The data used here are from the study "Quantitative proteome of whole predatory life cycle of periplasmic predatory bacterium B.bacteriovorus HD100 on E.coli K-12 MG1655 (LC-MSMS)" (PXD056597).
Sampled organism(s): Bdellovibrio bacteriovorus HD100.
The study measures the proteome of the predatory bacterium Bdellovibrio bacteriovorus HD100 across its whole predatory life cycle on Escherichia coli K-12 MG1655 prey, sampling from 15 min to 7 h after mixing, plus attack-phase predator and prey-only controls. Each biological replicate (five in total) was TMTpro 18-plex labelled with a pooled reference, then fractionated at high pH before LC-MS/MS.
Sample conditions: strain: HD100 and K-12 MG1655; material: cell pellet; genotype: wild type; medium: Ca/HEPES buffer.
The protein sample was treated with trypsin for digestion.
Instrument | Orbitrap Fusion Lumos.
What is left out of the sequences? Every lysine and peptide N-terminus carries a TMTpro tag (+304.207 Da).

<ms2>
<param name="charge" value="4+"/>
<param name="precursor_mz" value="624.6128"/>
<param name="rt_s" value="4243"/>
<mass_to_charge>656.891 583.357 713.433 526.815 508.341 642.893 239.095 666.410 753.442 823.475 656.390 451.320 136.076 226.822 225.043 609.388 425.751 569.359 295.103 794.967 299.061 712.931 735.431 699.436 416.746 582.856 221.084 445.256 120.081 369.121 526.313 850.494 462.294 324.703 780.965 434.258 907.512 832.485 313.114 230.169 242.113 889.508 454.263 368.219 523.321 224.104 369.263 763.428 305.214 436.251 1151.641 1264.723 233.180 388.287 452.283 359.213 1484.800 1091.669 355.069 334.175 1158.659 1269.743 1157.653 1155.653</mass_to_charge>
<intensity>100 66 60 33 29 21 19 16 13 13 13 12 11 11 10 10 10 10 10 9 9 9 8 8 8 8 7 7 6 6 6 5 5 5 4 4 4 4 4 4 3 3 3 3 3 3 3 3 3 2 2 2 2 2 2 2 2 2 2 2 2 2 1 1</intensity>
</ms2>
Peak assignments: 120.081 is immonium F, 136.076 is immonium Y, 224.104 is int(GPS-H2O), 242.113 is int(GPS), 305.214 is cleaved tag, 324.703 is y4-H2O^2, 334.175 is int(LYG), 368.219 is y5-H2O^2, 369.263 is b1^2, 416.746 is y6-H2O^2, 425.751 is y6^2, 445.256 is y7-H2O^2, 451.320 is y1, 454.263 is y7^2, 462.294 is b3^2, 508.341 is y2, 526.815 is b4^2, 583.357 is b5^2, 609.388 is y3, 656.891 is b6^2, 666.410 is y4, 713.433 is b7^2, 735.431 is y5-H2O, 753.442 is y5, 794.967 is b8^2, 823.475 is b9^2, 832.485 is y6-H2O, 850.494 is y6, 889.508 is y7-H2O, 907.512 is y7
Suggested sequence: KGEELFLYGPSGTGK
Match confidence: 0.99
Competing matches: none close
Mods: only the fixed ones
Calculated monoisotopic mass: 2494.4253 Da
Protein match: ABC-type antimicrobial peptide transporter, ATPase component (Bd1111, Q6MNW9)
Location: 33-47
Precursor neutral mass: 2494.422 Da